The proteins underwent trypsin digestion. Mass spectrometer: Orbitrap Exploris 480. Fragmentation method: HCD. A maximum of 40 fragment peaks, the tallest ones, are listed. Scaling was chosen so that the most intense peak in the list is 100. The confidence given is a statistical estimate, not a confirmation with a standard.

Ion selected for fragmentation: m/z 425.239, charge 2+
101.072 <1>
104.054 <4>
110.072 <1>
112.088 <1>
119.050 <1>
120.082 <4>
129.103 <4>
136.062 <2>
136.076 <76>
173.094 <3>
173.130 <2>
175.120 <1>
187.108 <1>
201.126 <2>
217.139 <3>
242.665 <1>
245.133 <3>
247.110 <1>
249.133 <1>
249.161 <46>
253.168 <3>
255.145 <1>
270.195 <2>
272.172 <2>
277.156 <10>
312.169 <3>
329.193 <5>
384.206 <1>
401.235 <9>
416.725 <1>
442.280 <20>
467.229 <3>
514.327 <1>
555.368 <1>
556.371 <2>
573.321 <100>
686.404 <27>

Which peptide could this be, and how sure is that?
YLMIRPG (prob. 99%)

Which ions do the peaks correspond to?
y2: 173.094
y3: 329.193
y4: 442.280
y5: 573.321
y6: 686.404
b2: 277.156
y3-NH3: 312.169
a2: 249.161
precursor-NH3²⁺: 416.725
internal LM-CO: 217.139
internal LM: 245.133
internal IR: 270.195
internal MIR: 401.235
M immonium: 104.054
R-NH3 immonium: 112.088
Y immonium: 136.076

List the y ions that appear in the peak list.
y2, y3, y4, y5 and y6.

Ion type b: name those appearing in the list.
b2.